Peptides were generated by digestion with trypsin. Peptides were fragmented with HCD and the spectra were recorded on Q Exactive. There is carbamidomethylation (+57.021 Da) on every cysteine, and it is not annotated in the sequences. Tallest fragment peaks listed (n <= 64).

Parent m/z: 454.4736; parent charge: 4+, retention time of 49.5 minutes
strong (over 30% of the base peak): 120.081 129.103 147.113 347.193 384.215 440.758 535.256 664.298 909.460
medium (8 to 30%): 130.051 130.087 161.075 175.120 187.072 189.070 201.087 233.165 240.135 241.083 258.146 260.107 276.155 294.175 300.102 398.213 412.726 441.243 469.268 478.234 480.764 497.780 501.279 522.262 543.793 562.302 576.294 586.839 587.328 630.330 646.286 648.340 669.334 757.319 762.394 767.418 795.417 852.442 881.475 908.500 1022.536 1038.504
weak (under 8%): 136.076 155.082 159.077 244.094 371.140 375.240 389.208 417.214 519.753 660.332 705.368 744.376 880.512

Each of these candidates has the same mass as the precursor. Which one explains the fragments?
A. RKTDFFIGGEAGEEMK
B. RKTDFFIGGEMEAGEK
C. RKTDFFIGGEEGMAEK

C - RKTDFFIGGEEGMAEK.

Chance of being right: 0.99
Fragment annotation:
120.08: imm. F
129.10: y1-H2O
130.09: y1-NH3
147.11: y1
159.08: int. GE-CO
161.08: int. GM-CO
187.07: int. GE
189.07: int. GM
201.09: int. AE
244.09: int. GGE
258.15: y2-H2O
260.11: int. GMA
276.16: y2
347.19: y3
389.21: b6-H2O++
398.21: b6++
478.23: y4
501.28: b4
535.26: y5
576.29: b10++
646.29: y6-H2O
664.30: y6
669.33: b12++
767.42: a6
795.42: b6
880.51: a7
908.50: b7
1022.54: b9